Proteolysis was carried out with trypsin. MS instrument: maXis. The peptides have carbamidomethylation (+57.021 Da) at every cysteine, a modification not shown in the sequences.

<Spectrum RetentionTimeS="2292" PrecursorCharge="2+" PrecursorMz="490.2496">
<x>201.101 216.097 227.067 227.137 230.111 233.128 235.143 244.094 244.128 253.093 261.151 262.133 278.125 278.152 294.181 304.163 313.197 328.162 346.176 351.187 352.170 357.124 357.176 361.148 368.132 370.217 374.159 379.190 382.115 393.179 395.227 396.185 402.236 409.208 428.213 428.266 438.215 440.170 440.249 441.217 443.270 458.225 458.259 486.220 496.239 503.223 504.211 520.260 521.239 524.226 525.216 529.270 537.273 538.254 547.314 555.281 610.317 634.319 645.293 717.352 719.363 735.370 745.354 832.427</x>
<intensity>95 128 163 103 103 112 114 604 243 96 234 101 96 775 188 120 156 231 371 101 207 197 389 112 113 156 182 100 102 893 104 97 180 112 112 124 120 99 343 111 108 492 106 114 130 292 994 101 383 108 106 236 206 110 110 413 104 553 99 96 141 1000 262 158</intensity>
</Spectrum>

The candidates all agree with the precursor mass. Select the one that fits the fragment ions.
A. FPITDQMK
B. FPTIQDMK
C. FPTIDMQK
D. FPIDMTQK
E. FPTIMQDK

The peptide is FPTIQDMK (B). Number of matched b and y ions: 4 for A, 7 for B, 5 for C, 2 for D and 5 for E.

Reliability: very strong
Ions assigned: 278.152: y2, 328.162: b3-H2O, 346.176: b3, 357.176: internal IQD, 393.179: y3, 440.249: internal PTIQ, 458.225: internal TIQD, 503.223: y4-H2O, 504.211: y4-NH3, 521.239: y4, 555.281: internal PTIQD, 634.319: y5, 717.352: y6-H2O, 735.370: y6, 832.427: y7